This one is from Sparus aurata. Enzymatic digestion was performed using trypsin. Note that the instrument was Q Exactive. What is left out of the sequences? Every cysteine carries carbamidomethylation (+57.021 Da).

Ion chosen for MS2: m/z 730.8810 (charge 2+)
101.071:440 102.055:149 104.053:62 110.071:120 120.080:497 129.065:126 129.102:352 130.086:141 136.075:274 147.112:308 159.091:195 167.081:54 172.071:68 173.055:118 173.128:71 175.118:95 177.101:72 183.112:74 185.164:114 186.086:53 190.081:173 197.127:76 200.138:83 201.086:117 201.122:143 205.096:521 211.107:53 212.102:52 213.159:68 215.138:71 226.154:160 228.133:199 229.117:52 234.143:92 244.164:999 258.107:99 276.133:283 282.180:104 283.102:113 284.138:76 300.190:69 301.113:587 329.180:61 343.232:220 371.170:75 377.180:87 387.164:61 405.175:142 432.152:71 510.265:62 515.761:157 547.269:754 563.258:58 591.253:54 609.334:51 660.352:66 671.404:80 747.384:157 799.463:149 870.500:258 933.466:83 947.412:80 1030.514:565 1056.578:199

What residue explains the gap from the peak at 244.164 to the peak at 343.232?
Observed 99.068, residue mass 99.068, matched to valine (V).

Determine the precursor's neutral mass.
1459.747 Da, from (m/z − 1.00728) × 2.

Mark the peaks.
101.071: Q immonium
102.055: E immonium
120.080: F immonium
129.102: y1-H2O+
130.086: y1-NH3+
147.112: y1+
159.091: W immonium
177.101: a2+
205.096: b2+
226.154: y2-H2O+
244.164: y2+
258.107: int. GAE
276.133: b3+
329.180: int. NTI
343.232: y3+
377.180: a4+
387.164: b4-H2O+
405.175: b4+
563.258: a5+
591.253: b5+
671.404: y6+
799.463: y7+
870.500: y8+
1056.578: y9+

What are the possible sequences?
FGAEWAQNTIVPK (high, 99%)

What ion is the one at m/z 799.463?
The ion y7+ accounts for m/z 799.463: the last 7 residues (QNTIVPK), charge 1+.